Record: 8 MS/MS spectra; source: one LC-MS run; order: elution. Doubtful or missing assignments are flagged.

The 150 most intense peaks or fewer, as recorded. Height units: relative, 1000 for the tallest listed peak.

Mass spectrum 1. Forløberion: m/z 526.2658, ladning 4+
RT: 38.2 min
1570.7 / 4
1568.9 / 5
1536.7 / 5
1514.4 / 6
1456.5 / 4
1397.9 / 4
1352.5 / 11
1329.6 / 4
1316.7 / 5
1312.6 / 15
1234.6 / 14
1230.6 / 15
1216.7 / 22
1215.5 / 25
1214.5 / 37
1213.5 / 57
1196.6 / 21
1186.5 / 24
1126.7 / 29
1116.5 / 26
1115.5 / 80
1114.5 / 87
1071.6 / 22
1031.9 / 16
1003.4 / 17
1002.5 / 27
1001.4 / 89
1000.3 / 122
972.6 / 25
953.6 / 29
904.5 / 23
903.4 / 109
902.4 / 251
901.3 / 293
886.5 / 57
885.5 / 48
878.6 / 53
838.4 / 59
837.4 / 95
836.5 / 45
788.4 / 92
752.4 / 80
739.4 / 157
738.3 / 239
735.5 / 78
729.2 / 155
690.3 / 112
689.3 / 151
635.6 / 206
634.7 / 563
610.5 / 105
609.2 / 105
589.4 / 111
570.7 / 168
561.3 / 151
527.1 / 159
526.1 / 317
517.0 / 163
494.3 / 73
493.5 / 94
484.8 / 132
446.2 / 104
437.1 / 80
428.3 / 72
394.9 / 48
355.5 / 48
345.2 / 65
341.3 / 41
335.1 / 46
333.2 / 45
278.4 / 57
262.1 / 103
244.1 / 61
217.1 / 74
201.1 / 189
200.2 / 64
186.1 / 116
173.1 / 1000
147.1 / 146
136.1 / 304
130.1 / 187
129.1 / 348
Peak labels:
129.1: y1-H2O
136.1: imm(Y)
147.1: y1
173.1: a2
201.1: b2
244.1: y2-H2O
262.1: y2
333.2: y3
345.2: y6²⁺
394.9: y7²⁺
428.3: y4-H2O
446.2: y4
561.3: y5
634.7: y16³⁺
689.3: y6
788.4: y7
Candidate: TVSSRYDEYVNVKDLADK
Assignment confidence: 0.99
Molecular formula: C91H144N24O33

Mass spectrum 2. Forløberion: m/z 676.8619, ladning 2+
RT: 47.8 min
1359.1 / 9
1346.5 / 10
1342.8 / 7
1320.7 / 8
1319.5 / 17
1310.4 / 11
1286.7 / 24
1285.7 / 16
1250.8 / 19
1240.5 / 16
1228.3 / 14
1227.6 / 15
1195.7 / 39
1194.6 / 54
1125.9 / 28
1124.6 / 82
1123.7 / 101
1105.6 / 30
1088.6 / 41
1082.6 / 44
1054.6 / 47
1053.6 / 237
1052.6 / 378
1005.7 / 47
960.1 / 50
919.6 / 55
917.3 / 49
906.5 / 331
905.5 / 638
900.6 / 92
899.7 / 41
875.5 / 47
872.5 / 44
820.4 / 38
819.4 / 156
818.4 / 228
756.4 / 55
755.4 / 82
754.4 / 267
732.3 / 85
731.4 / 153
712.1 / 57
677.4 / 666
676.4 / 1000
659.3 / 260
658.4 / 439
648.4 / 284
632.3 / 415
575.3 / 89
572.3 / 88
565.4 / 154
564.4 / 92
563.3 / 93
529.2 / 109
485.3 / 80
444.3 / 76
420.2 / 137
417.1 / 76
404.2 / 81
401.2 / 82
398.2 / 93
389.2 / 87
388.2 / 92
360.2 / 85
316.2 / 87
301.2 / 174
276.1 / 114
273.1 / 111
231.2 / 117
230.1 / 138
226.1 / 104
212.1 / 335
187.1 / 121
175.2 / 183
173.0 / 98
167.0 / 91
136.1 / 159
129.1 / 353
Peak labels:
175.2: y1
212.1: b3-H2O
230.1: b3
273.1: a4
276.1: y2
301.2: b4
389.2: y3
420.2: a5
444.3: y9-H2O²⁺
575.3: y5
632.3: y6
731.4: y7
732.3: y7 13C
818.4: y8
819.4: y8 13C
905.5: y9
906.5: y9 13C
1052.6: y10
1053.6: y10 13C
1105.6: y11-H2O
1123.7: y11
1124.6: y11 13C
1194.6: y12
1195.7: y12 13C
Candidate: ASAAFSSVGSVITR
Assignment confidence: 0.99
Molecular formula: C58H97N17O20

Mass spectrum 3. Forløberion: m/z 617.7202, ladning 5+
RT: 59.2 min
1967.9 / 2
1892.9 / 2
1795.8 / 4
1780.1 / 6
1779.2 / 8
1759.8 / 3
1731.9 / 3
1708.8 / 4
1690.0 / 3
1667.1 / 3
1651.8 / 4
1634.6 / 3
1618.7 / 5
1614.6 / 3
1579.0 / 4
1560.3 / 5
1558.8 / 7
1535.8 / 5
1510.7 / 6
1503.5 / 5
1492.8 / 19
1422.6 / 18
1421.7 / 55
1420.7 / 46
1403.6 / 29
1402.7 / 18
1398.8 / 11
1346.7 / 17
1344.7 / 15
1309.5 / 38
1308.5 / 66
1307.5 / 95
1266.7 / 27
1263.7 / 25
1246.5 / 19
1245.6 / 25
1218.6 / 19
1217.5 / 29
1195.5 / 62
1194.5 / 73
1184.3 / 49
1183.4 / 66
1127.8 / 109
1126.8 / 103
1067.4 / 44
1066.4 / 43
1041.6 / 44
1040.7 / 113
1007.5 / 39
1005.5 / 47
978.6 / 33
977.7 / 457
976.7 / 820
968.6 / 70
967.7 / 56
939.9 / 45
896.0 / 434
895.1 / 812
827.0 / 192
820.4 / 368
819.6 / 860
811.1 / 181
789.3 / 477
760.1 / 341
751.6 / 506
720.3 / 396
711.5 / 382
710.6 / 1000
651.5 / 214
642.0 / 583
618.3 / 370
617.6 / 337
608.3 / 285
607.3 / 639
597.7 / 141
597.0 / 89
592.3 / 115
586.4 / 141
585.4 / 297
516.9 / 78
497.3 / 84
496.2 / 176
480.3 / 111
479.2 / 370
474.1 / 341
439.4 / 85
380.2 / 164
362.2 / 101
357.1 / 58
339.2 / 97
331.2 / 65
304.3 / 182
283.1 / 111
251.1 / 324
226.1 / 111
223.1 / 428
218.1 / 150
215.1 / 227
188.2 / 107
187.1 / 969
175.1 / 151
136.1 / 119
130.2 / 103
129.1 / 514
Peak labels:
136.1: imm(Y)
175.1: y1
223.1: a2
251.1: b2
304.3: b5²⁺
362.2: b3-H2O
380.2: b3
439.4: y7²⁺
479.2: b4
480.3: b4 13C
585.4: y9²⁺
597.0: y15³⁺
607.3: b5
608.3: b5 13C
642.0: y10²⁺
651.5: y16³⁺
710.6: y11²⁺
720.3: b6
751.6: y19³⁺
760.1: y12²⁺
789.3: y20³⁺
827.0: y21³⁺
895.1: y15²⁺
967.7: y16-H2O²⁺
976.7: y16²⁺
1005.5: b9
1040.7: y17²⁺
1126.8: y19²⁺
1183.4: y20²⁺
1731.9: y14
Candidate: HIEVQILGDKYGNVVHLYERDCSIQR
Assignment confidence: 0.99
Molecular formula: C135H214N40O41S

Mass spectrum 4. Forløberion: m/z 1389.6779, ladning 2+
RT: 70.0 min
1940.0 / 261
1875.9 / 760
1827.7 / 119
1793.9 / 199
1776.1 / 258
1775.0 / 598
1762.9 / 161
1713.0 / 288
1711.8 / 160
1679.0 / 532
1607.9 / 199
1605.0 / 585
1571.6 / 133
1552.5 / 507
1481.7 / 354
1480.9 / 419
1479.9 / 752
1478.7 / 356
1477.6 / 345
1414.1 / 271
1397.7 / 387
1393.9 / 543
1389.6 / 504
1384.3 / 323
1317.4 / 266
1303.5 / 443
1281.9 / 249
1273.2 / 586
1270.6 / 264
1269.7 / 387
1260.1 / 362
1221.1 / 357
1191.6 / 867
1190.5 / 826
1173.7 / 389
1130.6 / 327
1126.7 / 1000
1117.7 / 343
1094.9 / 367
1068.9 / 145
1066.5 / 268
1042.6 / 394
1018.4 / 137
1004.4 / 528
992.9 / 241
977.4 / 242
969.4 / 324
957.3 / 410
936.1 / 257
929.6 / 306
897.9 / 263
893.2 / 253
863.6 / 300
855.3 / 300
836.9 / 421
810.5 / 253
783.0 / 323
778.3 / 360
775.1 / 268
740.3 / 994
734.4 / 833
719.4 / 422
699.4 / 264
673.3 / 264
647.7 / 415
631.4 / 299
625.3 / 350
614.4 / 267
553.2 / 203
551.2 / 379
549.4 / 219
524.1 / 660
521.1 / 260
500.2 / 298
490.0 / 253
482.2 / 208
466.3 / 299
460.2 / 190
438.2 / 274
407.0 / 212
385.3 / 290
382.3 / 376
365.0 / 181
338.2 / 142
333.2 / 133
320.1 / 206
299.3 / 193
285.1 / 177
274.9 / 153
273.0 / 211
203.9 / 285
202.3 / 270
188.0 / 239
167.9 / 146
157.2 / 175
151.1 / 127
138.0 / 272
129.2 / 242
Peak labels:
157.2: y1-H2O
202.3: b2
500.2: b5-H2O
524.1: y4
614.4: b6-NH3
631.4: b6
734.4: y6
775.1: b8
863.6: y7
1004.4: b10
1190.5: y10
1303.5: y11
1477.6: y13
1478.7: y13 13C
1775.0: y16
1776.1: y16 13C
1875.9: y17
Candidate: NSQTSLGSQTPSLSSLPETEPLTTM(+15.99)R
Assignment confidence: 0.90
Molecular formula: C114H192N32O46S

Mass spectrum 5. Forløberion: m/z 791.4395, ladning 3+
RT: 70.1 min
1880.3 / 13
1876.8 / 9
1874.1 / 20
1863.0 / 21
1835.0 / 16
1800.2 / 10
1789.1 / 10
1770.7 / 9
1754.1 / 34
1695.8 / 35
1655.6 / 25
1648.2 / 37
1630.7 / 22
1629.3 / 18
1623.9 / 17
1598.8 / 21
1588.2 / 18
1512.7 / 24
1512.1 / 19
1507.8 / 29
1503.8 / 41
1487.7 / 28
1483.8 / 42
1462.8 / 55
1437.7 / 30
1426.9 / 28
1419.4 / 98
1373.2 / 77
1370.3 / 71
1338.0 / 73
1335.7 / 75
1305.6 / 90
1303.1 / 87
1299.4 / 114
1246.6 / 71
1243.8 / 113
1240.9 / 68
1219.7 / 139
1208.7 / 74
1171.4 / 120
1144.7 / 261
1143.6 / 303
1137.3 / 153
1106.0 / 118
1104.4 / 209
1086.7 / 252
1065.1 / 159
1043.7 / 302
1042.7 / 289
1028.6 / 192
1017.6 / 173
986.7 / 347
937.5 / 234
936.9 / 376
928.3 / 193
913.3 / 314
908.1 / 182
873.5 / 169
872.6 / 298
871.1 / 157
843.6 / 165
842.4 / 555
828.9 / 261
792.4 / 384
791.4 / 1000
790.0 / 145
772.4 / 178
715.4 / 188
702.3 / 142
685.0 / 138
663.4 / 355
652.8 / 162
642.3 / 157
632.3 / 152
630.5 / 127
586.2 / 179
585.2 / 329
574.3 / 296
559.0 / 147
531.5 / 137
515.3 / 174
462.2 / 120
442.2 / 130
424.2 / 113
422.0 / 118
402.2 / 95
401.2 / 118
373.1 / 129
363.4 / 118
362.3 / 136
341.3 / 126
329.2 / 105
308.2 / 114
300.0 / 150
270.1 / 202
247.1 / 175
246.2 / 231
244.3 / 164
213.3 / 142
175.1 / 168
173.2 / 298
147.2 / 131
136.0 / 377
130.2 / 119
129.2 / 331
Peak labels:
129.2: y1-H2O
147.2: y1
173.2: a2
246.2: y2
270.1: b3-H2O
401.2: b4
574.3: y5
828.9: y16²⁺
842.4: b17²⁺
872.6: y17²⁺ or b9
936.9: y18²⁺
986.7: y19²⁺
1028.6: y9
1086.7: y21²⁺
1137.3: y22²⁺
1243.8: y12
1483.8: y14-NH3
Candidate: VTSLVESGVKEGASLLLDGRDVK
Assignment confidence: 0.99
Molecular formula: C102H178N28O36

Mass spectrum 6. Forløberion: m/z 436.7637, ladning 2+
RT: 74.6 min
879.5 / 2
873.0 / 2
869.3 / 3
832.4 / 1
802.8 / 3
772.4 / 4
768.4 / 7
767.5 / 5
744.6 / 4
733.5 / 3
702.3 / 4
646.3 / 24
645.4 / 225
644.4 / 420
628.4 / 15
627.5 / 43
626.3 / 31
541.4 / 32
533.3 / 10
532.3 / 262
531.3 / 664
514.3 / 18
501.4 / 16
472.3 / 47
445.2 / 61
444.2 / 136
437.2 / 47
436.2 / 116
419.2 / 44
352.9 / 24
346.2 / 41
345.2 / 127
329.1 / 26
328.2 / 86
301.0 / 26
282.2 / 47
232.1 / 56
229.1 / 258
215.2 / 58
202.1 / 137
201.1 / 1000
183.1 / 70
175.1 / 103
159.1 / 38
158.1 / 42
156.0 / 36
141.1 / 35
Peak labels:
158.1: y1-NH3
175.1: y1
201.1: a2
229.1: b2
232.1: y2
328.2: y3-NH3
345.2: y3
444.2: y4
531.3: y5
532.3: y5 13C
626.3: y6-H2O
644.4: y6
645.4: y6 13C
Candidate: DLLSVIGR
Assignment confidence: 0.99
Molecular formula: C38H69N11O12

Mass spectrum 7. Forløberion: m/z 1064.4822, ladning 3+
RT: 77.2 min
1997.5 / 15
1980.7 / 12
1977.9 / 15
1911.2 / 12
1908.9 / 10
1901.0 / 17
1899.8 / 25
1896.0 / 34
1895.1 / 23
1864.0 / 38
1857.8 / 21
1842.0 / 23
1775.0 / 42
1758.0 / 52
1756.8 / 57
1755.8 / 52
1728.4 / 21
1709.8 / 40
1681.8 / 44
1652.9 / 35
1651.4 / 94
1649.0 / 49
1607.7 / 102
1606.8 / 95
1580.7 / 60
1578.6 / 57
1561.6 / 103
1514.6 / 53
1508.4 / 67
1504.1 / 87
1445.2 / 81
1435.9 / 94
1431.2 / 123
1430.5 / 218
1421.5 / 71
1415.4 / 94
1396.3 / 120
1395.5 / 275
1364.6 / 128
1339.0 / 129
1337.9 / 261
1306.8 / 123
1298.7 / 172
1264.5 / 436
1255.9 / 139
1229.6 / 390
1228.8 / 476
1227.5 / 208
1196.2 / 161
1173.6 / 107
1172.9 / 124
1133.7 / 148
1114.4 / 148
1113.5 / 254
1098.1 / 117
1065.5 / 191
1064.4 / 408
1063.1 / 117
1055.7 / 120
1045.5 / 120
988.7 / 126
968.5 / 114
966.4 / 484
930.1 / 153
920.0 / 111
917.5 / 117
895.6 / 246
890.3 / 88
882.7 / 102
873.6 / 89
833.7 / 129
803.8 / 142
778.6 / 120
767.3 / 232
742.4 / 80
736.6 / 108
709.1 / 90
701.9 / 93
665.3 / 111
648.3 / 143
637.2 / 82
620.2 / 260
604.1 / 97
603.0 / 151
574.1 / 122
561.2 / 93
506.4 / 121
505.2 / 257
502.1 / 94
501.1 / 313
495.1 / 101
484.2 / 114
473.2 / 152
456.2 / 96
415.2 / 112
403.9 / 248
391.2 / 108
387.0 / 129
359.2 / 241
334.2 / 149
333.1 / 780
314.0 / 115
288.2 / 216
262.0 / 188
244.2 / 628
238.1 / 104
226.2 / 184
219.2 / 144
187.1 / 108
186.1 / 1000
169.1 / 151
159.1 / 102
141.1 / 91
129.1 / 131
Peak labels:
129.1: y1-H2O
186.1: b2
244.2: y2
333.1: b3
391.2: y3
501.1: b5-NH3
502.1: b5-NH3 13C
505.2: y4
620.2: y5
665.3: b6
742.4: y13²⁺
767.3: y6
890.3: b17²⁺
895.6: y7
920.0: y17-H2O²⁺
966.4: y8
1098.1: y20²⁺
1113.5: y9 or b21²⁺
1227.5: y10
1228.8: y22²⁺
1264.5: y23²⁺
1298.7: y11
1337.9: y24²⁺
1395.5: y12-NH3
1430.5: y26²⁺
1504.1: y27²⁺
1580.7: y14-NH3
1681.8: y15-NH3
1755.8: y16
1756.8: y16 13C
Candidate: ANFANFANFNSHTGTNANANFAQFDNFPK
Assignment confidence: 0.99
Molecular formula: C143H195N41O44

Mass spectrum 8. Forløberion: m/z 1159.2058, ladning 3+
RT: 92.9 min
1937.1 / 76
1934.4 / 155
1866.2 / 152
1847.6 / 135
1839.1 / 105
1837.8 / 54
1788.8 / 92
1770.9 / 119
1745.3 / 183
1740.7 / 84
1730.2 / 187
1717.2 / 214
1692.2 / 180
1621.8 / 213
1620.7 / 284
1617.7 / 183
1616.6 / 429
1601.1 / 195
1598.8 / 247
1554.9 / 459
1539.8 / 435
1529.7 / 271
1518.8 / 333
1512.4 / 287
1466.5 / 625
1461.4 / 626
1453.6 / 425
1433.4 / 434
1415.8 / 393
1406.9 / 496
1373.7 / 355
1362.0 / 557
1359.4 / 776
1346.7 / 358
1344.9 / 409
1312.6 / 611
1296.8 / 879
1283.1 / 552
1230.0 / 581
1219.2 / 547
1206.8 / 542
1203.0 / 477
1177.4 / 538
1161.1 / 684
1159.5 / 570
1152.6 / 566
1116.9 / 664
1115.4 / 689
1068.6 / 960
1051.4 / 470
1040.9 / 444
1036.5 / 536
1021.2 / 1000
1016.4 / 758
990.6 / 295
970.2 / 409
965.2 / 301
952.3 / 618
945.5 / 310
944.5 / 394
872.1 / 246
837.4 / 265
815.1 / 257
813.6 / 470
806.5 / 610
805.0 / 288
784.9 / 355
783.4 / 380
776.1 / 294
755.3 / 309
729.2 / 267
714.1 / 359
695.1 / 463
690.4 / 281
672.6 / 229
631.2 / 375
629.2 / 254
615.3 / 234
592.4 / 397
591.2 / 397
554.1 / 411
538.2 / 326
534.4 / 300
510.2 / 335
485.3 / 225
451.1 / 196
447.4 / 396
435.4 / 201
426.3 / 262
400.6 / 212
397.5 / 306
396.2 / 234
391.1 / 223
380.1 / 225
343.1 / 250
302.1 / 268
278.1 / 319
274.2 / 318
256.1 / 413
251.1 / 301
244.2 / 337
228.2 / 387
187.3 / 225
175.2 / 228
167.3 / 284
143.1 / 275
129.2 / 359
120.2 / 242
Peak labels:
120.2: imm(F)
175.2: y1
343.1: b3
485.3: b9²⁺
815.1: y16²⁺
1016.4: y10
1362.0: y26²⁺
1466.5: b28²⁺
1601.1: b31²⁺
1847.6: b17
Candidate: NVELAPEDTAMFDGPLM(+15.99)DSHVSSTTPGDGVITR
Assignment confidence: 0.30
Next best: GYGFIEYDKAQSSQDAVSSM(+15.99)NLFDLGGQYLR 0.30; NVELAPEDTAM(+15.99)FDGPLMDSHVSSTTPGDGVITR 0.10; something else 0.30

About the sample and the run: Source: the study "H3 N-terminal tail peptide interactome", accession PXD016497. The sample was taken from Xenopus laevis. Digested with trypsin. Instrument: Orbitrap Fusion; fragmentation: HCD. MS2 resolution: low (0.5 m/z tolerance).